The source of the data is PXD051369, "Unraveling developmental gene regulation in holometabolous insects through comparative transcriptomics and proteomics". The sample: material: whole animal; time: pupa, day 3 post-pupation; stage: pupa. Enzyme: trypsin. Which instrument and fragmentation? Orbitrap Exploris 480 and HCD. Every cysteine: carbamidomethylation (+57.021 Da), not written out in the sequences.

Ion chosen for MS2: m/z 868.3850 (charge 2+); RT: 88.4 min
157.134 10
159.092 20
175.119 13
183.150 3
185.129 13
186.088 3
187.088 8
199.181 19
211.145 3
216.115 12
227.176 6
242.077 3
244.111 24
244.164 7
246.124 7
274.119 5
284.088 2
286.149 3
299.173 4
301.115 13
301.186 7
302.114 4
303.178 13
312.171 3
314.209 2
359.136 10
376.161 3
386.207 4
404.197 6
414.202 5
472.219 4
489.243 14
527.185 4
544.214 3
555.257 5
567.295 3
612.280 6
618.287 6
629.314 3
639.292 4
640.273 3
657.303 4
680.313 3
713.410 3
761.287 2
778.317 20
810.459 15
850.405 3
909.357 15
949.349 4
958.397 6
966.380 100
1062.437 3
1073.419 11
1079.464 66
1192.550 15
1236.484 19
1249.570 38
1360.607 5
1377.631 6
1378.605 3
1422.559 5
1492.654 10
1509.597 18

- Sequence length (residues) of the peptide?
  A total of 15 residues.

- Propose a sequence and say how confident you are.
  - GWDQGLLGMCEGEQR (confidence 99%)

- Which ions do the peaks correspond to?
  175.119 y1, 303.178 y2, 489.243 y4, 618.287 y5, 778.317 y6, 909.357 y7, 966.380 y8, 1079.464 y9, 1192.550 y10, 1249.570 y11, 1377.631 y12, 1492.654 y13, 244.111 b2, 359.136 b3, 544.214 b5, 657.303 b6, 286.149 y2-NH3, 472.219 y4-NH3, 761.287 y6-NH3, 949.349 y8-NH3, 1062.437 y9-NH3, 1360.607 y12-NH3, 680.313 y12-H2O++, 527.185 b5-NH3, 639.292 b6-H2O, 640.273 b6-NH3, 216.115 a2, 186.088 int QG, 199.181 int LL-CO, 227.176 int LL, 274.119 int WD-CO, 299.173 int QGL, 301.115 int DQG, 302.114 int WD, 414.202 int DQGL, 159.092 imm(W)